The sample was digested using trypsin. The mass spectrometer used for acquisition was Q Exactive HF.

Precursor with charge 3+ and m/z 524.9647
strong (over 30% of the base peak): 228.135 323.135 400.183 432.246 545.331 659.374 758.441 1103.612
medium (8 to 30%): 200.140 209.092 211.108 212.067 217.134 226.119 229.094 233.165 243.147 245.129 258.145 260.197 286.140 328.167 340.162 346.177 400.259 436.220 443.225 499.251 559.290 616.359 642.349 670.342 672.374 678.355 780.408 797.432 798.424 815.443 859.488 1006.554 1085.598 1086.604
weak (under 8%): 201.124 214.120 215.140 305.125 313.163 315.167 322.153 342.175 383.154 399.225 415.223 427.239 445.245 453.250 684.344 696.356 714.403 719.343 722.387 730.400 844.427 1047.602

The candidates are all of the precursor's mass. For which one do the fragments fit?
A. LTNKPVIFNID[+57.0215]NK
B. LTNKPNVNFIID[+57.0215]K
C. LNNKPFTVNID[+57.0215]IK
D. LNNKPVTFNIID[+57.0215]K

Option: C; peptide: LNNKPFTVNID[+57.0215]IK.

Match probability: 0.90
Fragment ions:
200.140 → a2
201.124 → int(TV)
211.108 → b2-NH3
214.120 → int(VN)
217.134 → int(PF-CO)
228.135 → b2
229.094 → int(NN)
243.147 → int(NK)
245.129 → int(PF)
258.145 → int(ID[+57.0215]-CO)
260.197 → y2
286.140 → int(ID[+57.0215])
315.167 → int(TVN)
328.167 → int(PFT-H2O)
342.175 → b3
346.177 → int(PFT)
399.225 → int(ID[+57.0215]I)
400.183 → int(NID[+57.0215])
415.223 → y3-NH3
432.246 → y3
445.245 → int(PFTV)
453.250 → b4-NH3
499.251 → int(VNID[+57.0215])
545.331 → y4
559.290 → int(PFTVN)
616.359 → y10++
642.349 → y5-NH3
659.374 → y5
672.374 → int(PFTVNI)
730.400 → y12++
758.441 → y6
797.432 → b7-H2O
798.424 → b7-NH3
815.443 → b7
859.488 → y7
1006.554 → y8
1085.598 → y9-H2O
1103.612 → y9